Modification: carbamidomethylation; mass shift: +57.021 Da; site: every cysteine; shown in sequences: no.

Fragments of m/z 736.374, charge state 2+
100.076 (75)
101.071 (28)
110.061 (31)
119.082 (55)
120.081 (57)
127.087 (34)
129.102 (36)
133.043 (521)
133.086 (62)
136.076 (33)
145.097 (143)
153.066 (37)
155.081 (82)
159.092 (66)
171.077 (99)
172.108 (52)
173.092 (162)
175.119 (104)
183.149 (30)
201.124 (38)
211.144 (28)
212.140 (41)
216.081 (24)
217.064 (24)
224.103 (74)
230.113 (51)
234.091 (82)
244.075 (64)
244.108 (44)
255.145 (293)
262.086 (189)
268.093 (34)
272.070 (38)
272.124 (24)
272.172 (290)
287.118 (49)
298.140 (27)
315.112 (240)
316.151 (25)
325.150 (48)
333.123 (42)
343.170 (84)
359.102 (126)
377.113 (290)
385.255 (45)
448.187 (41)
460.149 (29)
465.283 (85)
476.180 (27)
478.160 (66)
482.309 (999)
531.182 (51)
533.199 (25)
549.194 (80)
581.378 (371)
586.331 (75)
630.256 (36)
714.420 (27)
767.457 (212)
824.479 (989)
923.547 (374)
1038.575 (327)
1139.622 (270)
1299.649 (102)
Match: ATCTDVGWVPLPR, near certain, 99%
Modifications: only the fixed ones
Theoretical neutral mass: 1470.7289 Da
Matched intensity: 84%
Bond coverage: 11 of 12
Organism: Canis lupus
Precursor neutral mass: 1470.733 Da
Fragment matches: 133.043 C(cam) immonium, 145.097 a2, 155.081 b2-H2O, 159.092 W immonium, 173.092 b2, 175.119 y1, 183.149 internal PL-CO, 211.144 internal PL, 234.091 internal TC-CO, 244.075 internal TC-H2O, 244.108 internal GW, 255.145 y2-NH3, 262.086 internal TC, 272.124 internal DVG, 272.172 y2, 298.140 internal TDV-H2O, 315.112 b3-H2O, 316.151 internal TDV, 333.123 b3, 359.102 internal CTD-H2O, 377.113 internal CTD, 385.255 y3, 465.283 y4-NH3, 476.180 internal CTDV, 478.160 internal TCTD, 482.309 y4, 531.182 b5-H2O, 549.194 b5, 581.378 y5, 630.256 b6-H2O, 767.457 y6, 824.479 y7, 923.547 y8, 1038.575 y9, 1139.622 y10, 1299.649 y11

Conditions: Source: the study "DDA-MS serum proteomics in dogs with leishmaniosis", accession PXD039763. The analysed material came from Canis lupus familiaris. Experimental condition: material: serum; extract: SCX elution 100 mM NH4HCO3. Digest: trypsin. What were the spectra measured on? Q Exactive.